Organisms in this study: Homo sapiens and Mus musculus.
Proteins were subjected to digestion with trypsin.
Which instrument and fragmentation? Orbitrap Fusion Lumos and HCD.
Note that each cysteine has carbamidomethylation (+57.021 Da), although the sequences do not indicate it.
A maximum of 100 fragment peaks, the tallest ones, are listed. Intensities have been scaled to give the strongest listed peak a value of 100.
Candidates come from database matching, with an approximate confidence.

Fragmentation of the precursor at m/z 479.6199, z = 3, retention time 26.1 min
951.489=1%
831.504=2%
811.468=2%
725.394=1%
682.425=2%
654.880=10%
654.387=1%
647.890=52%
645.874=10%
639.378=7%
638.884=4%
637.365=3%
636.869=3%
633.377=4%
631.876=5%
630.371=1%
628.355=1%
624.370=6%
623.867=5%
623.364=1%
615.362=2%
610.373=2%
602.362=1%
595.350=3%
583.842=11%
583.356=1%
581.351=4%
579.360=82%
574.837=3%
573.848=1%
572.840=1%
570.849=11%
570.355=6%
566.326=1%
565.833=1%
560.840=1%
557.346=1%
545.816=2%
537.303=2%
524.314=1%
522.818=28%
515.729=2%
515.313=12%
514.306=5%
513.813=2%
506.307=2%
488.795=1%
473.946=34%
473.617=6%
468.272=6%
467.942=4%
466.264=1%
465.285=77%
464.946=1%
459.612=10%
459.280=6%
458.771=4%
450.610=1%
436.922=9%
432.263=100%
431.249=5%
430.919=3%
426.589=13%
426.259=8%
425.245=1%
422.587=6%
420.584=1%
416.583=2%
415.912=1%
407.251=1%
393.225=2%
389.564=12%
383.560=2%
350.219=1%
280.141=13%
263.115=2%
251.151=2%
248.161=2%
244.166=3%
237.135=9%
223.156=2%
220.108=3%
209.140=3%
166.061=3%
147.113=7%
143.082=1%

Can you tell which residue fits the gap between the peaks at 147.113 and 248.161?
The difference is 101.048, which corresponds to threonine (T), residue mass 101.048.

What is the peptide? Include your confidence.
[Carbamyl]-VHIGRLTRNVTK
Conf.: good, 85%

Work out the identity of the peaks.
{"143.082": "b1", "147.113": "y1", "223.156": "internal-HI-CO", "248.161": "y2", "251.151": "internal-HI", "280.141": "b2", "393.225": "b3", "407.251": "y7-H2O++", "432.263": "y11+++", "473.617": "p-H2O+++", "473.946": "p-NH3+++", "488.795": "b8++", "513.813": "y9-H2O++", "514.306": "y9-NH3++", "522.818": "y9++", "537.303": "b9-NH3++", "545.816": "b9++", "570.355": "y10-H2O++", "570.849": "y10-NH3++", "579.360": "y10++", "595.350": "b10++", "636.869": "b11-H2O++", "637.365": "b11-NH3++", "638.884": "y11-H2O++", "639.378": "y11-NH3++", "645.874": "b11++", "647.890": "y11++", "831.504": "y7"}